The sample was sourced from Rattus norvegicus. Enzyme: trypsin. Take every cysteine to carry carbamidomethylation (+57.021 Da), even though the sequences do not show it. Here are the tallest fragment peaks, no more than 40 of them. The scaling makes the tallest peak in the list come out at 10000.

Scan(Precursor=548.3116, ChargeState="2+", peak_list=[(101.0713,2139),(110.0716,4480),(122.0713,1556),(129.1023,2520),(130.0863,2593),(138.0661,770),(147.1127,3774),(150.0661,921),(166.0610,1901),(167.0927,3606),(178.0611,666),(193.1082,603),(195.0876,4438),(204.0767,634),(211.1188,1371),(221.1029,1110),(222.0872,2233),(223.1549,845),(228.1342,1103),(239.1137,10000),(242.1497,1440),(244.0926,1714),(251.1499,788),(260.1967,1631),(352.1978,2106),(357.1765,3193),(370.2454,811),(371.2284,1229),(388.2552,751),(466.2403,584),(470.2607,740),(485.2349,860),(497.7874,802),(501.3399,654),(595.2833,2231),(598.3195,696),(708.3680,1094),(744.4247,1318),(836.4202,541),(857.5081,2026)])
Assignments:
mz,ion
147.1127,y(1) +K
260.1967,y(2) +I
388.2552,y(3) +Q
501.3399,y(4) +L
744.4247,y(6) +NE
857.5081,y(7) +L
497.7874,y(8)²⁺ +H
239.1137,b(2) +TH
352.1978,b(3) +L
466.2403,b(4) +N
595.2833,b(5) +E
708.3680,b(6) +L
836.4202,b(7) +Q
129.1023,y(1)-H2O
130.0863,y(1)-NH3
370.2454,y(3)-H2O
371.2284,y(3)-NH3
221.1029,b(2)-H2O
211.1188,a(2)
223.1549,int HL-CO
228.1342,int LN
242.1497,int LQ
244.0926,int NE
251.1499,int HL
357.1765,int LNE
470.2607,int LNEL
485.2349,int NELQ
101.0713,imm(Q)
110.0716,imm(H)
Ranking:
1) THLNELQIK (99%)
Monoisotopic mass: 1094.6084 Da | Precursor mass error: +0.2 ppm | Backbone bonds with an ion: 8 of 8 | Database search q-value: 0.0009 | Observed mass: 1094.609 Da | Stretches of unproven order: none